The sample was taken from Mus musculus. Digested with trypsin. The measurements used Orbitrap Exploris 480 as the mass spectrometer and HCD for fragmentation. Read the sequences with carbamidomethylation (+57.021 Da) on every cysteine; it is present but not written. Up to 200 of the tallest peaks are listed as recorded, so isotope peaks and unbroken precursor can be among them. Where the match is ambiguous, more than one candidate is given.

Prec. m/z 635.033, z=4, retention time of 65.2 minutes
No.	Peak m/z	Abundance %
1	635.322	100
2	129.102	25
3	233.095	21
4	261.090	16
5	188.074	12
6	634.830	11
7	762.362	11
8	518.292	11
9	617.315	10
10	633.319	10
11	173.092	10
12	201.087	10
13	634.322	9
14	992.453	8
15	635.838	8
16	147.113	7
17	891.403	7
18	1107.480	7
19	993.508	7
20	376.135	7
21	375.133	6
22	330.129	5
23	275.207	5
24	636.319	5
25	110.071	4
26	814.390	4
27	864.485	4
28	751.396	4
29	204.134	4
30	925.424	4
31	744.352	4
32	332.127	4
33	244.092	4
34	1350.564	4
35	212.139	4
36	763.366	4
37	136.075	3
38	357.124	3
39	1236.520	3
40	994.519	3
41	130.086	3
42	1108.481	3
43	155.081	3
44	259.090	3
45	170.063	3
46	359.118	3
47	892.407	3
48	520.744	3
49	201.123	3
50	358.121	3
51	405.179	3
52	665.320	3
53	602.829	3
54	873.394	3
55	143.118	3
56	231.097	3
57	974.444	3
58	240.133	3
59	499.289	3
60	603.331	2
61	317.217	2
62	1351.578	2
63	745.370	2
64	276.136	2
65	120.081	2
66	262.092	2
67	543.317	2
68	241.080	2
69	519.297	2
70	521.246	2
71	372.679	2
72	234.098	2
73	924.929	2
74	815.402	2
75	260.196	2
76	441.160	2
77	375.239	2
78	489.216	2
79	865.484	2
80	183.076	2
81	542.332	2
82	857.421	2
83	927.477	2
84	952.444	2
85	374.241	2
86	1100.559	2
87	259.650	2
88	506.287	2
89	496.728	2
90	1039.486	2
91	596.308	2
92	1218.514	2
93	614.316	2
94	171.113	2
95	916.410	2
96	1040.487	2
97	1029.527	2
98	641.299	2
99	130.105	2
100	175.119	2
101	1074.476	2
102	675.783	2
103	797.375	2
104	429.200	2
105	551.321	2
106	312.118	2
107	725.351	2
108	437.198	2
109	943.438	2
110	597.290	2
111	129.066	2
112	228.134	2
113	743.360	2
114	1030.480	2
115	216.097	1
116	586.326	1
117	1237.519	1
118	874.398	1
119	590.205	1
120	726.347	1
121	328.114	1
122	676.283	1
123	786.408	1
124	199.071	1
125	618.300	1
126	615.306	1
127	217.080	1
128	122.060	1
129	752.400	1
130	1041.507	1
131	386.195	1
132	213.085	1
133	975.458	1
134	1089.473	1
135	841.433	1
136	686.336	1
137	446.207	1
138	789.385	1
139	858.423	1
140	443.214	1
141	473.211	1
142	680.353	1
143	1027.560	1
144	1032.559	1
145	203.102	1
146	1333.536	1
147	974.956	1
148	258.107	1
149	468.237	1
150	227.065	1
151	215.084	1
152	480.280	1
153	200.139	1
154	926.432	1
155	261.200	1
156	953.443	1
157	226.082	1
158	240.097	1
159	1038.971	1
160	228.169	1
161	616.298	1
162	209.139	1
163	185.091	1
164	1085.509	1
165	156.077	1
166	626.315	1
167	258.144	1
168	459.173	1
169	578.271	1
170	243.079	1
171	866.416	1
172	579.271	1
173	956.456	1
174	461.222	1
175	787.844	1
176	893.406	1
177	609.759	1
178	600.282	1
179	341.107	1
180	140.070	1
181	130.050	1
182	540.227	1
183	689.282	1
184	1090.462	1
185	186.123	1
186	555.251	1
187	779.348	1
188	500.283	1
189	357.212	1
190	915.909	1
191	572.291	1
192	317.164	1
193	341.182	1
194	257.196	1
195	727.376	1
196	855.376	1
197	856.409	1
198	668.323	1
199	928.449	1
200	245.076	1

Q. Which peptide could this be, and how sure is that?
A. MEAEEVKEQINEDTEEDGGEKK
ID confidence: near certain, 99%

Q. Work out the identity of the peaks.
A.
129.102 → y1-H2O
130.086 → y1-NH3
130.105 → y1-H2O iso1
147.113 → y1
226.082 → internal GGE-H2O
233.095 → a2
234.098 → a2 iso1
243.079 → b2-H2O
244.092 → internal GGE
257.196 → y2-H2O
259.650 → y5++
261.090 → b2
262.092 → b2 iso1
275.207 → y2
312.118 → internal EAE-H2O
317.164 → y6++
330.129 → internal EAE
332.127 → b3
341.107 → internal NED-H2O
357.212 → internal EVK
359.118 → internal NED
372.679 → y7-H2O++
429.200 → internal AEEV
437.198 → y8-H2O++
446.207 → y8++
459.173 → internal EAEE
496.728 → y9++
499.289 → internal KEQI
500.283 → y5-H2O
518.292 → y5
519.297 → y5 iso1
609.759 → y11-H2O++
615.306 → y6-H2O
616.298 → y6-NH3
633.319 → y6
675.783 → y12++
676.283 → y12++ iso1
689.282 → b6
744.352 → y7-H2O
762.362 → y7
763.366 → y7 iso1
787.844 → y14-NH3++
873.394 → y8-H2O
874.398 → y8-H2O iso1
891.403 → y8
892.407 → y8 iso1
893.406 → y8 iso2
916.410 → y16-NH3++
924.929 → y16++
925.424 → y16++ iso1
992.453 → y9
1038.971 → y18++
1074.476 → b9
1089.473 → y10-H2O
1107.480 → y10
1108.481 → y10 iso1
1218.514 → y11-H2O
1236.520 → y11
1237.519 → y11 iso1
1333.536 → y12-NH3
1350.564 → y12
1351.578 → y12 iso1
Further peaks fit a co-eluting peptide: M[+15.9949]KEIAEAYLGK, charge 2, m/z 634.83; its peaks: y2 204.134, b2 276.136, y3 317.217, b3 405.179, y4 480.280, y5 551.321, y7 751.396, b7 789.385, y8 864.485, b8 952.444